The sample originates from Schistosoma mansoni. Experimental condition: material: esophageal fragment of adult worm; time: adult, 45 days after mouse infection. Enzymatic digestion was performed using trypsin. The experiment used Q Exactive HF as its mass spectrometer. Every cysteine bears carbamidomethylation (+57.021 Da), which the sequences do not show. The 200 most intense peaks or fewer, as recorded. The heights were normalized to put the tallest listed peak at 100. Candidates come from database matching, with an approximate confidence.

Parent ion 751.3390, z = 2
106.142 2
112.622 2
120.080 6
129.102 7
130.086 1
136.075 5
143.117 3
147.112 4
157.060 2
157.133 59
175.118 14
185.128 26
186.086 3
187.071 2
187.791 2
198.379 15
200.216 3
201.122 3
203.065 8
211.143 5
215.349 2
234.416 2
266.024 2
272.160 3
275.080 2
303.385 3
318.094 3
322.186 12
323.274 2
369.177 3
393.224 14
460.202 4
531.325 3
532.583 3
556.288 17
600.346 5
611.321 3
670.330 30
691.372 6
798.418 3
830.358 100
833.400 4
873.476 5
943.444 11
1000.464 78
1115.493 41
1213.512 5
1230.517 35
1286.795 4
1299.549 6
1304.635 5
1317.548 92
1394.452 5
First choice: ALSDDGLCNYAFR, confident, 99%
Formula: C64H96N18O22S | Theoretical neutral mass: 1500.6667 Da | Precursor mass error: -2.2 ppm | Bonds covered: 11 of 12 | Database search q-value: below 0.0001 | Observed mass: 1500.663 Da | Order not fixed by the main ion series: A1-L2
Fragment annotation: 830.358 = y(6), 1317.548 = y(11), 1000.464 = y(8), 157.133 = a(2), 1115.493 = y(9), 1230.517 = y(10), 670.330 = y(5), 185.128 = b(2), 556.288 = y(4), 175.118 = y(1), 393.224 = y(3), 322.186 = y(2), 943.444 = y(7), 203.065 = int(SD), 120.080 = immonium F, 1299.549 = y(11)-H2O, 136.075 = immonium Y, 318.094 = int(SDD), 272.160 = b(3), 369.177 = b(4)-H2O, 201.122 = int(LS), 275.080 = int(CN)